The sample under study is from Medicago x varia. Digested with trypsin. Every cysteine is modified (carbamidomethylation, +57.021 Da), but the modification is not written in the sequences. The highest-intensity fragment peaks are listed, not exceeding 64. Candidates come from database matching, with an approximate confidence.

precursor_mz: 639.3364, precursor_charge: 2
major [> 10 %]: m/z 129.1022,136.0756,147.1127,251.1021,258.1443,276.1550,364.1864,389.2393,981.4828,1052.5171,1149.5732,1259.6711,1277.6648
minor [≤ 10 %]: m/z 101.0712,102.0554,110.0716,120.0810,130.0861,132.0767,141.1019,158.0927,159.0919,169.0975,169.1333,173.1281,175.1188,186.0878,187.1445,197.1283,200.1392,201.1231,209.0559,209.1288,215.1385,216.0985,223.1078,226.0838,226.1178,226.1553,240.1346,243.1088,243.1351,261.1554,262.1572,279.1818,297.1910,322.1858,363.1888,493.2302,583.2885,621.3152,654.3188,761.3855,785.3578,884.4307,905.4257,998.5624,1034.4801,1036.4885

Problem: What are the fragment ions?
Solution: 175.12 (y1 +R) | 583.29 (y5) | 654.32 (y6 +A) | 785.36 (y7 +M) | 884.43 (y8 +V) | 981.48 (y9 +P) | 1052.52 (y10 +A) | 1149.57 (y11 +P) | 226.16 (b2 +KP) | 297.19 (b3 +A) | 158.09 (y1-NH3) | 209.13 (b2-NH3) | 279.18 (b3-H2O) | 1277.66 (parent) | 120.08 (immonium F)

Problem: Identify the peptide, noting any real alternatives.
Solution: {"KPAPVMASFSSR": 0.99}

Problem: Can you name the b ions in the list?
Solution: b2 and b3.

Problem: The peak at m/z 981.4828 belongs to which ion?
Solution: mz=981.4828; ion=y9; description=the last 9 residues (PVMASFSSR), charge 1+